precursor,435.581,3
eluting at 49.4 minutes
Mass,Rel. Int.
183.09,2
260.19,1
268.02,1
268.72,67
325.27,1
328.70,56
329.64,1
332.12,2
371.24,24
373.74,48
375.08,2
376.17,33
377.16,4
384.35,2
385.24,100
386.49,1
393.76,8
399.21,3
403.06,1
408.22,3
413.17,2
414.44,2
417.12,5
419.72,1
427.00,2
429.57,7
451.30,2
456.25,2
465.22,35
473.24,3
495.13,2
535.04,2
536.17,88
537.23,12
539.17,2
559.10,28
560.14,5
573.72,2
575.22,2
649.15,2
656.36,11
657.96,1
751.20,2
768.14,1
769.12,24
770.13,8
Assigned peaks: 376.17 y1, 536.17 y2, 268.72 y2^2, 373.74 y4^2, 559.10 b3, 656.36 b4, 328.70 b4^2, 769.12 b5, 385.24 b5^2, 465.22 b6^2, 456.25 b6-H2O^2, 377.16 y1+i, 537.23 y2+i, 560.14 b3+i, 770.13 b5+i
ID: [TMT6plex]-EAEPLC[Carbamidomethyl]K[TMT6plex] (90%)
Modifications: a TMT 6/10/11-plex tag on the N-terminus, carbamidomethylation on C6 and a TMT 6/10/11-plex tag on K7
Elemental formula: C51[13C]8H99N11[15N]2O17S
Calculated monoisotopic mass: 1303.7212 Da
Residues the ladder does not order: E1-E3

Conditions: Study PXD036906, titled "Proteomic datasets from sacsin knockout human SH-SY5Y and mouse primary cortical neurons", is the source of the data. The analysed material came from Mus musculus. The digesting enzyme was trypsin. Fragmentation | CID. Fragment tolerance: 0.5 m/z.